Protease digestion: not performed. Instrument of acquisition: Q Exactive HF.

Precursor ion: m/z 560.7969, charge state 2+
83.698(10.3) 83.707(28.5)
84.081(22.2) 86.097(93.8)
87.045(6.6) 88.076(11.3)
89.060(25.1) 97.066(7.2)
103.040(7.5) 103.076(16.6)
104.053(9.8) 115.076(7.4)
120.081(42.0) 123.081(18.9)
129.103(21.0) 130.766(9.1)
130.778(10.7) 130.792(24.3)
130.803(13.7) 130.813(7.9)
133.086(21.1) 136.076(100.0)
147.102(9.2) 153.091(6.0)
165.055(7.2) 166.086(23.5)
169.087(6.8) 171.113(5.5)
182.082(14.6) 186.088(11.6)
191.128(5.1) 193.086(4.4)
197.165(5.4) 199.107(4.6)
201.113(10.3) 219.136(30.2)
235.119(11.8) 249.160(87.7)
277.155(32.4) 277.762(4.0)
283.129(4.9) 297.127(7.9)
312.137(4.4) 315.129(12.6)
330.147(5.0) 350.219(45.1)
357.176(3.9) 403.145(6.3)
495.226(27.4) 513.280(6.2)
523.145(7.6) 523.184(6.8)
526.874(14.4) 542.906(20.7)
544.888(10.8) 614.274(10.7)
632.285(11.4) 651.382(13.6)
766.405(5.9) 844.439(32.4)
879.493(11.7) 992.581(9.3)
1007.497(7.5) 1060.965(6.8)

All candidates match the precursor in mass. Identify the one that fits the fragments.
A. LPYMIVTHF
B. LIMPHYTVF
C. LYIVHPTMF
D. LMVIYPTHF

LYIVHPTMF, listed as C. Match counts for b and y ions: 2 for A, 2 for B, 7 for C and 2 for D.

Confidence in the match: confident, 99%
Annotated peaks: 86.097 = immonium L/I, 104.053 = immonium M, 120.081 = immonium F, 136.076 = immonium Y, 166.086 = y1, 171.113 = internal PT-28, 199.107 = internal PT, 235.119 = internal HP, 249.160 = a2, 277.155 = b2, 297.127 = y2, 312.137 = internal PTM-18, 330.147 = internal PTM, 350.219 = internal IVH, 357.176 = y6-18^2, 495.226 = y4, 513.280 = internal YIVH, 614.274 = y5-18, 632.285 = y5, 844.439 = y7, 1007.497 = y8